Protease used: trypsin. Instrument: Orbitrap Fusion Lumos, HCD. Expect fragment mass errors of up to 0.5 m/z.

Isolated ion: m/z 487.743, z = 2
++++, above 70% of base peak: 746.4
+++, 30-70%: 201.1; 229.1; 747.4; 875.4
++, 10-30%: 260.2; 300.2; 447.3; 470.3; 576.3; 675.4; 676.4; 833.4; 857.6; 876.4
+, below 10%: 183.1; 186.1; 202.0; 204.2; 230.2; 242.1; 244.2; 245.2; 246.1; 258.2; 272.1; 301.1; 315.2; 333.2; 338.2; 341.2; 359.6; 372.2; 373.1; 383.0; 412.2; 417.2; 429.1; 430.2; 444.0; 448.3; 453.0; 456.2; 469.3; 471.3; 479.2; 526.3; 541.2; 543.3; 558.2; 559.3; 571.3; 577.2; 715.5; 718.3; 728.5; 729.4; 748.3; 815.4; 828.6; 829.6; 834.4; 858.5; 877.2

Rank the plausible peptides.
VEAVENEGK
Match confidence: confident
Could also be: nothing close

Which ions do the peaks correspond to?
746.4 -> y(7), 229.1 -> b(2), 201.1 -> a(2), 747.4 -> y(7) isotope, 875.4 -> y(8), 576.3 -> y(5), 675.4 -> y(6), 447.3 -> y(4), 676.4 -> y(6) isotope, 300.2 -> b(3), 204.2 -> y(2), 430.2 -> y(4)-NH3, 559.3 -> y(5)-NH3, 729.4 -> y(7)-NH3, 333.2 -> y(3), 448.3 -> y(4) isotope, 558.2 -> y(5)-H2O, 315.2 -> y(3)-H2O, 577.2 -> y(5) isotope, 272.1 -> a(3), 728.5 -> y(7)-H2O

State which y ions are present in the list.
y2, y3, y4, y5, y6, y7 and y8.

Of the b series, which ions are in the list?
b2 and b3.